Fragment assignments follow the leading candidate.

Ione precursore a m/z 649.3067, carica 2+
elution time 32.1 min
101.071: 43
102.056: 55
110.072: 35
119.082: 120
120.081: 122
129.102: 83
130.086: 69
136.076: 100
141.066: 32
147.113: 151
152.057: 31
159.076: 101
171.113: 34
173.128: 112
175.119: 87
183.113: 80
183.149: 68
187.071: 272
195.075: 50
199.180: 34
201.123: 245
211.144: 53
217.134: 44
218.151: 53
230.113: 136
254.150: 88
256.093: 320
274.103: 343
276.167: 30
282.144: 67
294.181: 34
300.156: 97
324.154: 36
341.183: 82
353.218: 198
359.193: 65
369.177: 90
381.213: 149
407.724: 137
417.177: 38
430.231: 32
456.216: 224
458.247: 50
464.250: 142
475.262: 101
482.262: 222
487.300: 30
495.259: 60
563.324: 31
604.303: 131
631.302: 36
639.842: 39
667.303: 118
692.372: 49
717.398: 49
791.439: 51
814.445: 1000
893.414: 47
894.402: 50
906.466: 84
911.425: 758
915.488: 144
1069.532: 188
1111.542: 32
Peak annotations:
y1 147.113
y2 294.181
y3 381.213
y4 495.259
y6 667.303
y8 911.425
y8(2+) 456.216
y10 1111.542
b2 187.071
b3 274.103
b6 631.302
y1-H2O 129.102
y1-NH3 130.086
y8-H2O 893.414
y8-NH3 894.402
b3-H2O 256.093
b4-H2O 369.177
a2 159.076
internal-PFGD 417.177
imm. E 102.056
imm. F 120.081
Peptide call: GESLPFGDNSFK - almost certain, 99%
Mods: none
Chemical formula: C58H84N14O20
Calculated mass: 1296.5986 Da
Explained intensity: 41%
Protein's organism: Homo sapiens
Measured neutral mass: 1296.599 Da
Order not fixed by the main ion series: G1-E2, P5-F6, G7-D8

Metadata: Sample: Homo sapiens. The technique used to fragment the peptides was HCD.